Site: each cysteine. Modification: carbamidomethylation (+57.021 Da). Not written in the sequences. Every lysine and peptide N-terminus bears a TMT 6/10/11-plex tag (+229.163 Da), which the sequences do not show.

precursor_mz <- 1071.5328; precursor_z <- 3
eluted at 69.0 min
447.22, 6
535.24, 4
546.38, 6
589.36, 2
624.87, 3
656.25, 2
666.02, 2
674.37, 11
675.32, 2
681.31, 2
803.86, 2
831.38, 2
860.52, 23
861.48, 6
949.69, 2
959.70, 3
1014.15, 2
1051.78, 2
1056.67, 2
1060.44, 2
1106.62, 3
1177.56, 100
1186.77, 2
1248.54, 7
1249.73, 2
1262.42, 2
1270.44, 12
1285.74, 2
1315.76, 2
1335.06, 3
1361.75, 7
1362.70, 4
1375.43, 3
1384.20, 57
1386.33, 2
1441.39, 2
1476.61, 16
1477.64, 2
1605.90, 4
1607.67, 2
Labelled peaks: 447.22 y4; 546.38 y5 +V; 674.37 y6 +Q; 860.52 y7 +W; 959.70 y8 +V; 1315.76 y11 +ELN; 1607.67 y13 +YE; 535.24 b3 +GFT; 831.38 b6 +PAQ; 1106.62 b8 +FQ; 1248.54 b10 +AA; 1361.75 b11 +L; 1605.90 b13 +DE; 949.69 b15++ +YE; 1014.15 b16++ +E; 1270.44 b20++; 1056.67 y9-NH3; 1177.56 b9 or b19++; 1476.61 b12 or b24++; 675.32 y6 isotope; 861.48 y7 isotope; 1249.73 b10 isotope; 1362.70 b11 isotope
Suggested sequence: GFTPAQFQAALDEYEELNVWQVNASR
Conf.: 99%
Modified residues: only the fixed ones
Theoretical neutral mass: 3211.5777 Da
Matched intensity: 72%
Bond coverage: 13 of 25
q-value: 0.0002
Protein match: DNA replication licensing factor MCM7 (MCM7, P33993)
Measured neutral mass: 3211.577 Da

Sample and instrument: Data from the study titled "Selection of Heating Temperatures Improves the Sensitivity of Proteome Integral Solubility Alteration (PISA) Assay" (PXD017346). The sample originates from Homo sapiens. The study evaluates how the choice of heating temperatures affects the sensitivity of the proteome integral solubility alteration (PISA) thermal shift assay. Human cell line lysate was treated with a ligand (here 10 mM NAD) or control, heated at selected temperatures (52 and 54 °C), and the soluble fractions were compared by TMT-based quantitative proteomics. Sample conditions: material: cell line lysate. enzyme=trypsin. MS instrument: Orbitrap Fusion | fragmentation: CID. Fragment m/z values are accurate only to about 0.5.